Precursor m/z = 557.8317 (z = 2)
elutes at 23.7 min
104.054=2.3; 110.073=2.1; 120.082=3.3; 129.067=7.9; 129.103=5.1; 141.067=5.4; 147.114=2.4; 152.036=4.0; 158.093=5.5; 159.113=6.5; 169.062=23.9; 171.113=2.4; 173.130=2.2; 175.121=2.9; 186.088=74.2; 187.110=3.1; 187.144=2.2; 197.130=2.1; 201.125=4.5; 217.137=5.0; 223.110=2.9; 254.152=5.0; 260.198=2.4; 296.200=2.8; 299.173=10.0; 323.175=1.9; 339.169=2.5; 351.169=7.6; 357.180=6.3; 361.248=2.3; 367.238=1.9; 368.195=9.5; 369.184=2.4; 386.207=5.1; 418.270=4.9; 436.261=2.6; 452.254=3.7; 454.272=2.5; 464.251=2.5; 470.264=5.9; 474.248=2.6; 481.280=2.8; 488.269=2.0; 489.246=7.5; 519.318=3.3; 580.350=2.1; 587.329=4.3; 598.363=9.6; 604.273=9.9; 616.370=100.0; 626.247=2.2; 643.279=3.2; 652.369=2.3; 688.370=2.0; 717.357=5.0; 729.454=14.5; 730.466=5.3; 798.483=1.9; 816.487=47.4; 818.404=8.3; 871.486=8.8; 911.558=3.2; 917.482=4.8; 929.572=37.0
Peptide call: GQLSIPTGTLK
Reliability: secure
Other possibilities: -
PTMs: none
Chemical formula: C49H87N13O16
Error: +8.5 ppm
Share of listed intensity explained: 71%
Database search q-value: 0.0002
Neutral mass: 1113.649 Da
Peak identities:
104.054=2.3 = ?; 110.073=2.1 = ?; 120.082=3.3 = ?; 129.067=7.9 = ?; 129.103=5.1 = y1-H2O+; 141.067=5.4 = ?; 147.114=2.4 = y1+; 152.036=4.0 = ?; 158.093=5.5 = a2+; 159.113=6.5 = ?; 169.062=23.9 = b2-NH3+; 171.113=2.4 = ?; 173.130=2.2 = int LS-CO; 175.121=2.9 = ?; 186.088=74.2 = b2+; 187.110=3.1 = ?; 187.144=2.2 = ?; 197.130=2.1 = ?; 201.125=4.5 = int LS; 217.137=5.0 = ?; 223.110=2.9 = ?; 254.152=5.0 = ?; 260.198=2.4 = y2+; 296.200=2.8 = ?; 299.173=10.0 = b3+; 323.175=1.9 = ?; 339.169=2.5 = ?; 351.169=7.6 = ?; 357.180=6.3 = int PTGT; 361.248=2.3 = y3+; 367.238=1.9 = ?; 368.195=9.5 = b4-H2O+; 369.184=2.4 = b4-NH3+; 386.207=5.1 = b4+; 418.270=4.9 = y4+; 436.261=2.6 = ?; 452.254=3.7 = ?; 454.272=2.5 = ?; 464.251=2.5 = ?; 470.264=5.9 = int PTGTL; 474.248=2.6 = ?; 481.280=2.8 = b5-H2O+; 488.269=2.0 = ?; 489.246=7.5 = ?; 519.318=3.3 = y5+; 580.350=2.1 = ?; 587.329=4.3 = ?; 598.363=9.6 = y6-H2O+; 604.273=9.9 = ?; 616.370=100.0 = y6+; 626.247=2.2 = ?; 643.279=3.2 = ?; 652.369=2.3 = ?; 688.370=2.0 = ?; 717.357=5.0 = ?; 729.454=14.5 = y7+; 730.466=5.3 = ?; 798.483=1.9 = y8-H2O+; 816.487=47.4 = y8+; 818.404=8.3 = ?; 871.486=8.8 = ?; 911.558=3.2 = y9-H2O+; 917.482=4.8 = ?; 929.572=37.0 = y9+
Likely co-fragmented peptide: NAAEGEAIVTLDGQER [z=3] - 175.12 is y1+, 489.25 is y4+, 604.27 is y5+, 717.36 is y6+, 818.40 is y7+

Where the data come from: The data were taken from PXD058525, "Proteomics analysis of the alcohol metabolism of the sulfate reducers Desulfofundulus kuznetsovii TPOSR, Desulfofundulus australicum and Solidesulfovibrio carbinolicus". Protein digestion was performed with trypsin. These are HCD spectra acquired on Orbitrap Exploris 480.